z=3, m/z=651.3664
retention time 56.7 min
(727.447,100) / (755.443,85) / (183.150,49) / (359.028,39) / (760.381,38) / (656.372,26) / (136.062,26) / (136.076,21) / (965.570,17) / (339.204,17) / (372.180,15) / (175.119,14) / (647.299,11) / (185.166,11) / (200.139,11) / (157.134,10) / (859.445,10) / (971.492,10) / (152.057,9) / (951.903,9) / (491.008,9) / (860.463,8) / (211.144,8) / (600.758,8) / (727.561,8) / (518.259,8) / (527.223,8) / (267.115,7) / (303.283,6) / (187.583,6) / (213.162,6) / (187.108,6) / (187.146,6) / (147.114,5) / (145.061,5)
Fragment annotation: 147.114: y(1) +K | 518.259: y(4) +EQN | 647.299: y(5) +E | 760.381: y(6) +L | 859.445: y(7) +V | 656.372: b(6) | 755.443: b(7) +V | 965.570: b(9) +PL | 372.180: y(6)-NH3^2 | 727.447: a(7) | 339.204: int. PLQ
Suggested sequence: RILGESVPLQVLEEQNK
Match probability: 0.99
Precursor mass error: +1.8 ppm
Intensity explained: 52%
Measured neutral mass: 1951.077 Da
Stretches of unproven order: R1-S6, P8-L9, E14-N16

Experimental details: Conditions of this sample: organism: Bacillus sp. Enzyme used for proteolysis: trypsin.